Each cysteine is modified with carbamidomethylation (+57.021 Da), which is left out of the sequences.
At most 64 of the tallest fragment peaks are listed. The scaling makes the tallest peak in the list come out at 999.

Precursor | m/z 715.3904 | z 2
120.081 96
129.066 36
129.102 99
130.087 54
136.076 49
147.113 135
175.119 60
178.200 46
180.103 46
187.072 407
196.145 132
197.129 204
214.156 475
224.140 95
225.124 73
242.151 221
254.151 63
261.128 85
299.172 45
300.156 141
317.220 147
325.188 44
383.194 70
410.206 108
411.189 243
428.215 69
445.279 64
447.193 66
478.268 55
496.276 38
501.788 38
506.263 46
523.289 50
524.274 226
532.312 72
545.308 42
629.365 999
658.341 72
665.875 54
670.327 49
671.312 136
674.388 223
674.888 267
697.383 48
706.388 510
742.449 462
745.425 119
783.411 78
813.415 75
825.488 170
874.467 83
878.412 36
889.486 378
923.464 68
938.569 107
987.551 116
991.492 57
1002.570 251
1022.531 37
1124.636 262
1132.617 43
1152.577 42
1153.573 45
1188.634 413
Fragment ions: y(1)+ = 147.113; y(3)+ = 317.220; y(4)+ = 445.279; y(5)+ = 532.312; y(6)+ = 629.365; y(7)+ = 742.449; y(8)+ = 889.486; y(9)+ = 1002.570; y(9)++ = 501.788; y(11)+ = 1188.634; b(2)+ = 242.151; b(3)+ = 299.172; b(4)+ = 428.215; y(1)-H2O+ = 129.102; y(1)-NH3+ = 130.087; y(8)-CH4SO+ = 825.488; y(9)-CH4SO+ = 938.569; y(11)-CH4SO+ = 1124.636; b(2)-H2O+ = 224.140; b(2)-NH3+ = 225.124; b(4)-H2O+ = 410.206; b(4)-NH3+ = 411.189; b(5)-H2O+ = 523.289; b(5)-NH3+ = 524.274; b(6)-H2O+ = 670.327; b(6)-NH3+ = 671.312; b(7)-H2O+ = 783.411; b(11)-H2O+ = 1152.577; a(2)+ = 214.156; precursor-H2O++ = 706.388; internal GE = 187.072; internal LM(ox) = 261.128; internal LGE = 300.156; internal GELM(ox) = 447.193; b(11)-H2O+ iso1 = 1153.573
ID: QLGELM(ox)LPSQGLK
Match confidence: near certain
Elemental formula: C62H108N16O20S
Mass error: +1.1 ppm
Explained intensity: 75%
Bond coverage: 10 of 12
Protein's organism: Homo sapiens
Stretches of unproven order: Q1-L2, G11-L12

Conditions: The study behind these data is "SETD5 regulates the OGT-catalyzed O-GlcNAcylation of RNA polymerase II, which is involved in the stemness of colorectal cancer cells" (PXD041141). The biological source of the sample is Homo sapiens. The sample: strain: HEK293T; material: cells, anti-FLAG immunoprecipitate (SETD5 gel band); genotype: Flag-SETD5 and OGT overexpression; treatment: Thiamet-G (OGA inhibitor); extract: anti-FLAG immunoprecipitation, in-gel tryptic digest. Protease used: trypsin. Fragment spectra were generated by HCD and measured on Orbitrap Fusion Lumos.